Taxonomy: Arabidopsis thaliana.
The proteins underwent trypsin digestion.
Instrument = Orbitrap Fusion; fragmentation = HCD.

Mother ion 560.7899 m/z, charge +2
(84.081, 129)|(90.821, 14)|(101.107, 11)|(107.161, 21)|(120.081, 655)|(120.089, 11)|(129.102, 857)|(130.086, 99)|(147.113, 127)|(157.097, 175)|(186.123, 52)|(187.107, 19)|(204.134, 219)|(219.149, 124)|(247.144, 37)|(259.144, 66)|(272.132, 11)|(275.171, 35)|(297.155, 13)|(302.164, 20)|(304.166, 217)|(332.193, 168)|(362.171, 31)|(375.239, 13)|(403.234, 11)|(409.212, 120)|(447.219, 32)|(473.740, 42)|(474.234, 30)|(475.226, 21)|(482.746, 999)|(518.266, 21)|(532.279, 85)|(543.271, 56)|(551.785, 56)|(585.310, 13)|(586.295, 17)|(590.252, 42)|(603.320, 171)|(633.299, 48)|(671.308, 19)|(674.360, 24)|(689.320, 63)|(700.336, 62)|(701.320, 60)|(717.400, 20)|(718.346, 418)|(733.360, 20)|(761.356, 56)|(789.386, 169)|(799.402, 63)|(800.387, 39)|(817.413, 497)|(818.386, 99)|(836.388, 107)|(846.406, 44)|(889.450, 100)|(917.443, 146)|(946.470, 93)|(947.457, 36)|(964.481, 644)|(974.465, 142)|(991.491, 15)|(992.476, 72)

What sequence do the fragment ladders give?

Converting the precursor at m/z 560.7899 (2+) to neutral mass gives 1119.565 Da.

y ions, from the C-terminus, starting at water plus a proton (19.018):
y1 147.113: +128.095 = K
y2 204.134: +57.021 = G
y3 275.171: +71.037 = A
y4 332.193: +57.022 = G
y5 447.219: +115.026 = D
y6 603.320: +156.101 = R
y7 718.346: +115.026 = D
y8 817.413: +99.067 = V
y9 964.481: +147.068 = F
The whole peptide (MH+) lies 156.09 above the last y ion, matching a mass that would fit R, or G + V

In the b series, reading runs from the N-terminus and begins at a proton (1.007):
b 157.097: +156.090 = a mass that would fit R, or G + V
b 304.166: +147.069 = F
b 403.234: +99.068 = V
b 674.360: +271.126 = a mass that would fit D + R
b 789.386: +115.026 = D
b 846.406: +57.020 = G
b 917.443: +71.037 = A
b 974.465: +57.022 = G
MH+ - H2O - last b ion: 128.10 = K

Sequence with mass gaps: (156.090 Da)FVDRDGAGK.

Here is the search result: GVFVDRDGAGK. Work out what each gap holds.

156.090 = GV (calculated 156.090)
Peptide mass: 1119.567 Da (calculated).

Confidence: very high, 99%
Identified fragments: {"y9++": 482.746, "a2": 129.102, "imm F": 120.081, "y9": 964.481, "y8": 817.413, "y7": 718.346, "y2": 204.134, "b3": 304.166, "b2": 157.097, "y6": 603.320, "b7": 789.386, "y4": 332.193, "b9": 917.443, "b10": 974.465, "imm K-NH3": 84.081, "y1": 147.113, "internal VF-CO": 219.149, "y8++": 409.212, "a9": 889.450, "y1-NH3": 130.086, "y9-H2O": 946.470, "y10++": 532.279, "y8-H2O": 799.402, "y7-H2O": 700.336, "y7-NH3": 701.320, "parent-H2O++": 551.785, "y2-H2O": 186.123, "b8": 846.406, "y9-H2O++": 473.740, "y8-NH3": 800.387, "internal VF": 247.144, "y9-NH3": 947.457, "y3": 275.171, "y5": 447.219, "internal FVD": 362.171, "y9-NH3++": 474.234, "b6": 674.360, "y6++": 302.164, "y2-NH3": 187.107, "y6-NH3": 586.295, "a4": 375.239, "y6-H2O": 585.310, "b4": 403.234, "imm K": 101.107}